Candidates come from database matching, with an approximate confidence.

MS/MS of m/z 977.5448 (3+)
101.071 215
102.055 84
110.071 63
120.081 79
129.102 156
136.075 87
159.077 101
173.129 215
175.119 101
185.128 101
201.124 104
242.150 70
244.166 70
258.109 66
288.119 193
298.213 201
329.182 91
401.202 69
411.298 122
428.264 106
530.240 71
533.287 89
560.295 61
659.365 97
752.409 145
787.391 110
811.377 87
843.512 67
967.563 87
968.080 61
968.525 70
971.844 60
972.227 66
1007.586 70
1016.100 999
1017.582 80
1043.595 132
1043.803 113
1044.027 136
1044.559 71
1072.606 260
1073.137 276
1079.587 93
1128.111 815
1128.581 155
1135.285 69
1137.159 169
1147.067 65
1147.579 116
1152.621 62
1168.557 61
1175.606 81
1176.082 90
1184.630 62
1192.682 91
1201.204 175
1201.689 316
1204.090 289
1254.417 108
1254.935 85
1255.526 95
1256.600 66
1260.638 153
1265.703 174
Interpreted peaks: 101.07 immonium Q | 102.06 immonium E | 110.07 immonium H | 120.08 immonium F | 159.08 b2 | 175.12 y1 | 288.12 b3 | 401.20 b4 | 530.24 b5 | 967.56 y16++ | 1007.59 y17-NH3++ | 1016.10 y17++ | 1137.16 y19++ | 1192.68 y20-NH3++ | 1201.20 y20++ | 1265.70 y21++
Peptide: SAELEQELPPLHFRLPELKQLLSSR
ID confidence: probable, 90%
Modified residues: none
Formula: C132H216N36O39
Intensity explained: 31%
Bond coverage: 8 of 24
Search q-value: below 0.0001
Order not shown by the fragments: S1-A2, E7-L8, P10-S24

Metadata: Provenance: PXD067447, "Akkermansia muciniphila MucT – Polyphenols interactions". This sample is of Akkermansia muciniphila ATCC BAA-835 origin. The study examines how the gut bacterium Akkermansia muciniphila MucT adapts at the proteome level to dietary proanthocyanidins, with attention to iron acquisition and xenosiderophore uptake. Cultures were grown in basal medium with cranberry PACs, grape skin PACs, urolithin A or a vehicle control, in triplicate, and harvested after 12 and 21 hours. Sample details: strain: MucT (ATCC BAA-835); material: cells; medium: basal medium; treatment: vehicle control; time: 21 h. Cleaved with trypsin. Instrument and fragmentation method: Orbitrap Exploris 480, HCD.